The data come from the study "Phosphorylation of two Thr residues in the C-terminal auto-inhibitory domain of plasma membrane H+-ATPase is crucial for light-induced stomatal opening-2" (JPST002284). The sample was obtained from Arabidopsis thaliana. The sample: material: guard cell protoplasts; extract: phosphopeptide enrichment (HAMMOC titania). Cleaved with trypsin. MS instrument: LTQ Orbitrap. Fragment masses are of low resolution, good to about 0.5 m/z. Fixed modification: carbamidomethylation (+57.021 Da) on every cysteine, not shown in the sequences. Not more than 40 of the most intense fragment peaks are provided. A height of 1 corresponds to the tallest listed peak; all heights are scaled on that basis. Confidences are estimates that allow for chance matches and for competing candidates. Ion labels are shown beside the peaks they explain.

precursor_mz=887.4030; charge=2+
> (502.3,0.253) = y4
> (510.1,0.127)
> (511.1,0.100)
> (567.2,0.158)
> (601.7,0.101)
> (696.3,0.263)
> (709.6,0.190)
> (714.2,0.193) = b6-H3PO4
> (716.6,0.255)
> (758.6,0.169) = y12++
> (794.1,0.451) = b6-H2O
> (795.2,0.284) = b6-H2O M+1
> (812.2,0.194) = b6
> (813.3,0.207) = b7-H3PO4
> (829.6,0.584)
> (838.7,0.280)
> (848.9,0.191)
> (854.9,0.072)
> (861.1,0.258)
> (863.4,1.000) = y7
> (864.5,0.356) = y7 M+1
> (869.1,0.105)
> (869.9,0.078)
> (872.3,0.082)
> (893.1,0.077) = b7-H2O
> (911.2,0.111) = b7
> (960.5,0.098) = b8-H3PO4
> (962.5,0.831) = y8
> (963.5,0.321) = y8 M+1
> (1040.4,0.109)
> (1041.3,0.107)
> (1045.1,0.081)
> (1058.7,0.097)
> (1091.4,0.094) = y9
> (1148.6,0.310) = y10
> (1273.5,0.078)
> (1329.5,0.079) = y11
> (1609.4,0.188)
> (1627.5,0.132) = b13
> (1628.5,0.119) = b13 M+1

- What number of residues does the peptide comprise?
  Residue count: 14.

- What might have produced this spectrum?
  EEWT[+79.9663]GEVFDVELIK - 99%

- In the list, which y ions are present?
  y4, y7, y8, y9, y10, y11 and y12.

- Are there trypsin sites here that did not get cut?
  None.

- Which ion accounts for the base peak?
  You are looking at y7 at m/z 863.4, which corresponds to the last 7 residues (FDVELIK), charge 1+.

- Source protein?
  Probable inactive receptor kinase At3g08680 (At3g08680, Q9C9Y8), residues 561 to 574 (other genes whose proteins hold it: 1).